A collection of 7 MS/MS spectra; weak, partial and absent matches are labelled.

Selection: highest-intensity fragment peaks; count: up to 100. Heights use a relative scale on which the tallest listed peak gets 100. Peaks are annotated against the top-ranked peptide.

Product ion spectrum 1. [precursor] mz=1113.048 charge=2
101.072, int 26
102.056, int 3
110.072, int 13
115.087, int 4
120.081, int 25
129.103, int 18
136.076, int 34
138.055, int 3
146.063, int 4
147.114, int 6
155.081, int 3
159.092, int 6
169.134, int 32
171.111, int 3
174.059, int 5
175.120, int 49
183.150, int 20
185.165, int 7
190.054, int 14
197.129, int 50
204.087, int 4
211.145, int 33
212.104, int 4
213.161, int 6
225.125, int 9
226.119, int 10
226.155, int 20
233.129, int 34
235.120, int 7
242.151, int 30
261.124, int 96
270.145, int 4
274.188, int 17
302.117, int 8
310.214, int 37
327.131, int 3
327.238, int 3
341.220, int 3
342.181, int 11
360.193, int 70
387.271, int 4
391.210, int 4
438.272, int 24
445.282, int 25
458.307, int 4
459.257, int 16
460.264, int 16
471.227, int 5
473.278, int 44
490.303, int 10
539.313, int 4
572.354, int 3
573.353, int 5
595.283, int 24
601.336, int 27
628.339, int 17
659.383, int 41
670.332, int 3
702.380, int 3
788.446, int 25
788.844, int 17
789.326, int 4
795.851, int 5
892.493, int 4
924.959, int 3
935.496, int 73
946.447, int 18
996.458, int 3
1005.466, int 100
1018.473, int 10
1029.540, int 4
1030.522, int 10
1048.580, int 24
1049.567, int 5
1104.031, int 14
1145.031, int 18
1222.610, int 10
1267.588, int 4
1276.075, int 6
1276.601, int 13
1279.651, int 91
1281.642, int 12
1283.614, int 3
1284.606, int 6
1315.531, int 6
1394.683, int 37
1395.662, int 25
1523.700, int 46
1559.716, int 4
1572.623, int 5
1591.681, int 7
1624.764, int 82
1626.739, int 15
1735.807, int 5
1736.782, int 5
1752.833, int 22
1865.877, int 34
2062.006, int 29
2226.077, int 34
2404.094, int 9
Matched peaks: 175.120 [y1 +R], 274.188 [y2 +V], 387.271 [y3 +I], 458.307 [y4 +A], 572.354 [y5 +N], 659.383 [y6 +S], 935.496 [y8 +FE], 1048.580 [y9 +I], 1222.610 [y10 +C(pam)], 1279.651 [y11 +G], 1394.683 [y12 +D], 1523.700 [y13 +E], 1624.764 [y14 +T], 1752.833 [y15 +Q], 1865.877 [y16 +L], 2062.006 [y18 +PV], 261.124 [b2 +YP], 360.193 [b3 +V], 473.278 [b4 +L], 601.336 [b5 +Q], 702.380 [b6 +T], 946.447 [b8 +ED], 1735.807 [y15-NH3], 924.959 [y16-NH3²⁺], 342.181 [b3-H2O], 233.129 [a2], 445.282 [a4], 1104.031 [prec-H2O²⁺], 169.134 [int PV-CO], 185.165 [int VL-CO], 197.129 [int PV], 213.161 [int VL], 242.151 [int LQ], 310.214 [int PVL], 341.220 [int VLQ], 438.272 [int PVLQ], 101.072 [imm(Q)], 102.056 [imm(E)], 120.081 [imm(F)], 136.076 [imm(Y)]
ID: YPVLQTEDGC(pam)IFESNAIVR
P(correct): 90%
Order not fixed by the main ion series: F12-E13

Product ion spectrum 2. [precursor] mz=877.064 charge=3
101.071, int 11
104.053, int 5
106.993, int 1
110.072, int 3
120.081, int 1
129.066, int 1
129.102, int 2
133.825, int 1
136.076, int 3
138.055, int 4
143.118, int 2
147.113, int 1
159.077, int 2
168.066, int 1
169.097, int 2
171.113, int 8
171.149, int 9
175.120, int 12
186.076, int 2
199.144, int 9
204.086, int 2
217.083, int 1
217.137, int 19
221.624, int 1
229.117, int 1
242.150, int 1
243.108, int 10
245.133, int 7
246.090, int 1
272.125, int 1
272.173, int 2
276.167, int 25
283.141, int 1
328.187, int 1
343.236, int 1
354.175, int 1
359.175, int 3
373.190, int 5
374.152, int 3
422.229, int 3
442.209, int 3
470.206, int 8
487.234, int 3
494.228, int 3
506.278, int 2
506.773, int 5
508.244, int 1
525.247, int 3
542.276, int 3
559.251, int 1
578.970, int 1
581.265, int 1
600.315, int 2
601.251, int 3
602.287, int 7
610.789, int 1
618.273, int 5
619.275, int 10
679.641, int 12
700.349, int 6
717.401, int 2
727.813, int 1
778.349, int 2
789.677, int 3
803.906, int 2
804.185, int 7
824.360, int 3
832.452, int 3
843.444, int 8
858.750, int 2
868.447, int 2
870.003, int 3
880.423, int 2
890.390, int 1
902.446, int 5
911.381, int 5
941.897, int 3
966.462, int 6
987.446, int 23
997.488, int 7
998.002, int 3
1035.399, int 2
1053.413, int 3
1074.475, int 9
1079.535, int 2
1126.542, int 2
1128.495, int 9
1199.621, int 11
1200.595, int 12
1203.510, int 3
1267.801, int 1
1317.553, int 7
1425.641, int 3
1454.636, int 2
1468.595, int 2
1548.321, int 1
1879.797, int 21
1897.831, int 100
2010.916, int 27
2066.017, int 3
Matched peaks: 175.120 [y1 +R], 276.167 [y2 +T], 602.287 [y5 +PND], 890.390 [y9], 987.446 [y10 +P], 494.228 [y10²⁺], 1074.475 [y11 +S], 1203.510 [y12 +E], 1317.553 [y13 +N], 1454.636 [y14 +H], 727.813 [y14²⁺], 778.349 [y15²⁺ +T], 1897.831 [y19], 2010.916 [y20 +L], 1128.495 [y22²⁺ +NM], 245.133 [b2 +ML], 373.190 [b3 +Q], 487.234 [b4 +N], 618.273 [b5 +M], 1425.641 [b13], 1879.797 [y19-H2O], 470.206 [b4-NH3], 601.251 [b5-NH3], 217.137 [a2], 159.077 [int SA], 217.083 [int ES], 242.150 [int LQ], 243.108 [int QN], 246.090 [int NM], 272.125 [int PSS], 359.175 [int NML], 374.152 [int QNM], 581.265 [int PSSATH], 101.071 [imm(Q)], 104.053 [imm(M)], 110.072 [imm(H)], 619.275 [b5 13C]
ID: MLQNMLPSSATHNESPGSGSPNDTR selected as M+1
P(correct): 99%
Order not fixed by the main ion series: M1-L2, P7-A10, G17-S20, P21-D23

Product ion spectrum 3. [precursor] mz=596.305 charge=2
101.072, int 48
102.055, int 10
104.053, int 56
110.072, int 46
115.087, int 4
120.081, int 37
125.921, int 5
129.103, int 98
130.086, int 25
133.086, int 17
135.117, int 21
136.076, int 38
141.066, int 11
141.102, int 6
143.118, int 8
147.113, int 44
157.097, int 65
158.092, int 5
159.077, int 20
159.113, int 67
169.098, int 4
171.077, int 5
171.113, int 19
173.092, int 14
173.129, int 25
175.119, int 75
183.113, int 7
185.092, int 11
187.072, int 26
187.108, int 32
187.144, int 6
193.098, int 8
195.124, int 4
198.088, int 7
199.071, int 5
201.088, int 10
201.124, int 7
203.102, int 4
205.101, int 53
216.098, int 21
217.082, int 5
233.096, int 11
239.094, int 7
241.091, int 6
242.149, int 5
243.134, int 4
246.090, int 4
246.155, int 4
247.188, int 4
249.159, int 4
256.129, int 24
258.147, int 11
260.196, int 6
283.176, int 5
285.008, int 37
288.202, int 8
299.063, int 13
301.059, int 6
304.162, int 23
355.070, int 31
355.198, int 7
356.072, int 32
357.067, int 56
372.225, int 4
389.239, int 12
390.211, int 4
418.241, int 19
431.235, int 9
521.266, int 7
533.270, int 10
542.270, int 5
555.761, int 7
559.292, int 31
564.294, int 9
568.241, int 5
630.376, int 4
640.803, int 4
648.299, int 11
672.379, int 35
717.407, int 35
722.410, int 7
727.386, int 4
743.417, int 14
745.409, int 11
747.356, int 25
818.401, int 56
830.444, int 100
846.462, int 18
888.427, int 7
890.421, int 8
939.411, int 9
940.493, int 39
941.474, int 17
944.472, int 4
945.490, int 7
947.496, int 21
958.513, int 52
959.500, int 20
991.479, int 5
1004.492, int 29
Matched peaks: 175.119 [y1 +R], 246.155 [y2 +A], 431.235 [y4 +NA], 559.292 [y5 +Q], 672.379 [y6 +L], 743.417 [y7 +A], 830.444 [y8 +S], 958.513 [y9 +Q], 233.096 [b2 +TM], 158.092 [y1-NH3], 542.270 [y5-NH3], 940.493 [y9-H2O], 941.474 [y9-NH3], 205.101 [a2], 101.072 [imm(Q)], 104.053 [imm(M)]
ID: TMQSALQNAAR selected as M+1
P(correct): 99%
Order not fixed by the main ion series: T1-M2, N8-A9

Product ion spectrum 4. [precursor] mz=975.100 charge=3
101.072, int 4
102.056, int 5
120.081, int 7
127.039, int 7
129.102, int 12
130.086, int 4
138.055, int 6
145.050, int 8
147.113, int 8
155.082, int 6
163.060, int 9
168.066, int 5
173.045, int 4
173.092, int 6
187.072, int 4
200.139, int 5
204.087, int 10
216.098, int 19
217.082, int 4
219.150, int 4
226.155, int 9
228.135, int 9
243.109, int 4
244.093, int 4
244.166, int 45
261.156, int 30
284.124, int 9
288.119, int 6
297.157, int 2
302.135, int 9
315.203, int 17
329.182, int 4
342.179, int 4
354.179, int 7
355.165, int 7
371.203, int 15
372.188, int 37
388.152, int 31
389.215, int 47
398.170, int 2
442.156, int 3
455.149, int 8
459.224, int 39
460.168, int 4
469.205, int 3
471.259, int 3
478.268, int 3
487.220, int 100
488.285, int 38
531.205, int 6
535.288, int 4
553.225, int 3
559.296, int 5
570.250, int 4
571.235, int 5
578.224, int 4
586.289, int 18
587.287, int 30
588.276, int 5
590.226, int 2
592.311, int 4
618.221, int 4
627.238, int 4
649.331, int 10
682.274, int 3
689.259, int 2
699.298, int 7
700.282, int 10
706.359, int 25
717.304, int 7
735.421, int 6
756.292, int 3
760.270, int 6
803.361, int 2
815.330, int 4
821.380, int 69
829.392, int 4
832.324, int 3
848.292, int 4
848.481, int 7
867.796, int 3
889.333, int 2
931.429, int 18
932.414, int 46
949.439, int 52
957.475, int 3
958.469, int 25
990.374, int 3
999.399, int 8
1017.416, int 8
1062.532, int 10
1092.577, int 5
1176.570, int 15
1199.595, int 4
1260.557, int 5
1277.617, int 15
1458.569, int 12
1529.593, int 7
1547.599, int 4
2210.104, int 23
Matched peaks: 147.113 [y1 +K], 244.166 [y2 +P], 315.203 [y3 +A], 478.268 [y4 +Y], 535.288 [y5 +G], 592.311 [y6 +G], 649.331 [y7 +G], 706.359 [y8 +G], 821.380 [y9 +N(deam)], 949.439 [y10 +Q], 1062.532 [y11 +I], 1176.570 [y12 +N], 1277.617 [y13 +T], 173.092 [b2 +AT], 302.135 [b3 +E], 487.220 [b5 +AN], 717.304 [b7 +TE], 129.102 [y1-H2O], 130.086 [y1-NH3], 226.155 [y2-H2O], 932.414 [y10-NH3], 155.082 [b2-H2O], 284.124 [b3-H2O], 355.165 [b4-H2O], 469.205 [b5-H2O], 570.250 [b6-H2O], 571.235 [b6-NH3], 699.298 [b7-H2O], 700.282 [b7-NH3], 999.399 [b11-NH3], 1458.569 [b16-NH3], 1529.593 [b17-NH3], 459.224 [a5], 187.072 [int GE], 200.139 [int NI-CO], 216.098 [int NT], 217.082 [int TD], 228.135 [int NI], 243.109 [int GGAG], 244.093 [int EN], 288.119 [int GET], 329.182 [int TNI], 101.072 [imm(Q)], 102.056 [imm(E)]
ID: ATEANTENGGAGGETDAVTNIQN(deam)GGGGYAPK selected as M+1
P(correct): 90%
Order not fixed by the main ion series: A1-T2, A4-N5, T6-E7, N8-V18

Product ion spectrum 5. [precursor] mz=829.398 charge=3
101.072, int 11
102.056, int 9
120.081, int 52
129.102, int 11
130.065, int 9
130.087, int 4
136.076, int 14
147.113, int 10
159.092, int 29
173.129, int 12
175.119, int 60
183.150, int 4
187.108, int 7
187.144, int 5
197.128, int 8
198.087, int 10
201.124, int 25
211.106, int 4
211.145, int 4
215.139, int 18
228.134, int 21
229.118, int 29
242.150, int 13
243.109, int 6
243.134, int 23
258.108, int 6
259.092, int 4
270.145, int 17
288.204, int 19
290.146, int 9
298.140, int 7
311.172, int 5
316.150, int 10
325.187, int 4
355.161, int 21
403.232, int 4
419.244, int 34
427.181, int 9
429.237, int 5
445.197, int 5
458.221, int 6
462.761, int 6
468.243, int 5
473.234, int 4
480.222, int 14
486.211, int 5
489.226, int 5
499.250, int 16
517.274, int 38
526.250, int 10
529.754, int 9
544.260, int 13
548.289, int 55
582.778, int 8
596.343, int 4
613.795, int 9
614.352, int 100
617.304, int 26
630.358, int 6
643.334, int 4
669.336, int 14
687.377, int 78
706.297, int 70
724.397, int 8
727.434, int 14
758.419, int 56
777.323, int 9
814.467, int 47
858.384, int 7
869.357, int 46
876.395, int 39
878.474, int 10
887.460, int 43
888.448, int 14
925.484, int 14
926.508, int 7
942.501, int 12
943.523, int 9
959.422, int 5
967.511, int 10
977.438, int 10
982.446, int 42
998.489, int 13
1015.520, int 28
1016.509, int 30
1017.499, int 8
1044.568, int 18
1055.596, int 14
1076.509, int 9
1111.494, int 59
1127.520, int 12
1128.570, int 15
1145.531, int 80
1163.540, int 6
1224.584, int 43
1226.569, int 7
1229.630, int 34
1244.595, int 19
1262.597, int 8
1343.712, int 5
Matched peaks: 175.119 [y1 +R], 288.204 [y2 +I], 706.297 [y5 +C(cam)E(-h2o)M(ox)], 869.357 [y6 +Y], 982.446 [y7 +I], 1111.494 [y8 +E], 1224.584 [y9 +L], 777.323 [b7], 876.395 [b8 +V], 977.438 [b9 +T], 489.226 [b9²⁺], 1076.509 [b10 +V], 1163.540 [b11 +S], 1262.597 [b12 +V], 858.384 [b8-H2O], 959.422 [b9-H2O], 480.222 [b9-H2O²⁺], 529.754 [b10-H2O²⁺], 1145.531 [b11-H2O], 1244.595 [b12-H2O], 102.056 [imm(E)], 136.076 [imm(Y)]
ID: KDTDESTVTVSVLEIYC(cam)E(-h2o)M(ox)IR
P(correct): 90%
Order not fixed by the main ion series: K1-T7, C17-M19

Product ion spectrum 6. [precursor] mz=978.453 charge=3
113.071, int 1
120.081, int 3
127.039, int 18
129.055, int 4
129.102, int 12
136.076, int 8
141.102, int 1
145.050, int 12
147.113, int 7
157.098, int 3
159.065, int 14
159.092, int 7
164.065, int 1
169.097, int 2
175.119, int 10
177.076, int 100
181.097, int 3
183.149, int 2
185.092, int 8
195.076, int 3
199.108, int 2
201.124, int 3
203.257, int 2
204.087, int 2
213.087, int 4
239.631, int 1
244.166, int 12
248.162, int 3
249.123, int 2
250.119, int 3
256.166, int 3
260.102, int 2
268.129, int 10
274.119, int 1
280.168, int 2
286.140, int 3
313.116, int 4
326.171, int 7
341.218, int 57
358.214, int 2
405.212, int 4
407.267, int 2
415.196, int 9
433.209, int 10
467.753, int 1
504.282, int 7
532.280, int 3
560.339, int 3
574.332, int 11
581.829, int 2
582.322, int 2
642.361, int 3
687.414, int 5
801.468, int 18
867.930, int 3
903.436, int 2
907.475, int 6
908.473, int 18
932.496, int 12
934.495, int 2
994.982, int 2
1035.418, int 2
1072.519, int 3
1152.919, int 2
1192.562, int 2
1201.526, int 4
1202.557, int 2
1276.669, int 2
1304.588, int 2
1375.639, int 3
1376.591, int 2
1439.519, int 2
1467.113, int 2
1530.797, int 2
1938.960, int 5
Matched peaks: 147.113 [y1 +K], 244.166 [y2 +P], 341.218 [y3 +P], 1376.591 [y13], 1201.526 [y22²⁺], 185.092 [b2 +SP], 286.140 [b3 +T], 433.209 [b4 +F], 532.280 [b5 +V], 129.102 [y1-H2O], 268.129 [b3-H2O], 415.196 [b4-H2O], 157.098 [a2], 405.212 [a4], 504.282 [a5], 120.081 [imm(F)], 136.076 [imm(Y)]
ID: SPTFVPYGYC(cam)VSAKPN(deam)FSSTNDGDPPK
P(correct): 45%
Alternatives: SPTFVPYGYC(cam)VSAKPNFSSTN(deam)DGDPPK - 35%; SPTFVPYGYC(cam)VSAKPNFSSTNDGDPPK selected as M+1 - 10%
A deamidated peptide is hard to tell from a heavier isotope of the unmodified one.

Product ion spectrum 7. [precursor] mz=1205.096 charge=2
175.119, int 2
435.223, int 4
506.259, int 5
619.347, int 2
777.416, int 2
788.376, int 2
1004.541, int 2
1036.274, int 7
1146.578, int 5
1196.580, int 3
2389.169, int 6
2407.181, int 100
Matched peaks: 435.223 [y5], 506.259 [y6 +A], 619.347 [y7 +I], 777.416 [y9 +GT], 1004.541 [y11 +NL], 1146.578 [y23²⁺], 2407.181 [prec]
ID: DTGIGMTREELAENLGTIAGSGSK selected as M+2
P(correct): 90%
Order not fixed by the main ion series: T2-E13, N14-L15, G16-T17, G20-K24

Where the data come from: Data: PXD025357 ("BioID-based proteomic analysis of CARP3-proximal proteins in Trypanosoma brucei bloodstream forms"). Sample from Trypanosoma brucei. Enzymatic digestion was performed using trypsin. The peptides were measured on Q Exactive. Charge deconvolution was applied to those fragments whose charge was readable.